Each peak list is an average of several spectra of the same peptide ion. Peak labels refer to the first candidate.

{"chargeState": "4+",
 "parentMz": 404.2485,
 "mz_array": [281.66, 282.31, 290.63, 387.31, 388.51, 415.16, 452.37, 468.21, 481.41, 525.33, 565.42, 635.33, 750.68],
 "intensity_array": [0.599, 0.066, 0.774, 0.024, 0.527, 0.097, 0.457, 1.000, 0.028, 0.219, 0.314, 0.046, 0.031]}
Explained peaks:
m/z 290.63: y2++
m/z 452.37: b1+
m/z 468.21: b6++
m/z 525.33: y7++
m/z 565.42: b2+
m/z 750.68: y4+
Best candidate: [iTRAQ8plex]-FLAIDAVEK[iTRAQ8plex]
Confidence: high
PTMs: an iTRAQ 8-plex tag on the N-terminus and an iTRAQ 8-plex tag on K9 | Monoisotopic mass: 1612.9650 Da | Share of listed intensity explained: 67% | Order taken from the database: A3-D5, E8-K9

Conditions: The biological source of the sample is Arabidopsis thaliana. Fragmentation: CID. The fragment scans are low resolution (about ±0.5 m/z).